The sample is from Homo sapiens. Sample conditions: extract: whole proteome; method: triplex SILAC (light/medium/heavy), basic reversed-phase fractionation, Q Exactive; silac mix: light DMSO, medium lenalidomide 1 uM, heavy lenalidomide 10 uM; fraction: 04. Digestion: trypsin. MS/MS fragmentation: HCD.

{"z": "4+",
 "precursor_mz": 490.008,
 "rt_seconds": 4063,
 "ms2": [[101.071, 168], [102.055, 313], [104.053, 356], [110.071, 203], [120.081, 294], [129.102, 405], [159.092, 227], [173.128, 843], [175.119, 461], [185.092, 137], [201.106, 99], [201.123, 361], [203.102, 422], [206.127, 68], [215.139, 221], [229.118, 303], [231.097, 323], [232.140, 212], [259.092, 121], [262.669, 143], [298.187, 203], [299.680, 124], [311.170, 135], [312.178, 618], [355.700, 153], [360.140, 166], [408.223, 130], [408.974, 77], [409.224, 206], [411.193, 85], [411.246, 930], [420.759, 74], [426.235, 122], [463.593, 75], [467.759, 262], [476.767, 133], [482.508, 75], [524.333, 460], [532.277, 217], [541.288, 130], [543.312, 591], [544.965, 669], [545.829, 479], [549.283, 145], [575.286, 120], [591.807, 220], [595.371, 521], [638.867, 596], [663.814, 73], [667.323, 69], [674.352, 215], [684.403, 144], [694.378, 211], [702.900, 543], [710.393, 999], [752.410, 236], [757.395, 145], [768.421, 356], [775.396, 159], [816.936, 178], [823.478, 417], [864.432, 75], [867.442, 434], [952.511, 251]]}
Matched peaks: y1 at 175.119, y2 at 312.178, y3 at 411.246, y3 2+ at 206.127, y4 at 524.333, y4 2+ at 262.669, y5 at 595.371, y5 2+ at 298.187, y6 at 710.393, y6 2+ at 355.700, y7 at 823.478, y8 at 952.511, y8 2+ at 476.767, y9 2+ at 541.288, y10 2+ at 591.807, b2 at 201.123, b5 at 543.312, b6 at 674.352, b7 at 775.396, y8-H2O 2+ at 467.759, y9-H2O 2+ at 532.277, b7-H2O at 757.395, a2 at 173.128, int. TT-H2O at 185.092, int. TT at 203.102, int. ID at 229.118, int. TE at 231.097, int. EE at 259.092, int. TEE at 360.140, imm E at 102.055, imm M at 104.053, imm H at 110.071
Leading candidate: SLKVDMTTEEIDALVHR
How sure: confident, 99%
Alternative assignments: none in contention
Mods: none; Chemical formula: C83H141N23O29S; Calculated mass: 1955.9986 Da; Share of listed intensity explained: 61%; Backbone bonds with an ion: 13 of 16; From protein: Methionine aminopeptidase 1D, mitochondrial (METAP1D, Q6UB28); Order taken from the database: S1-L2, K3-D5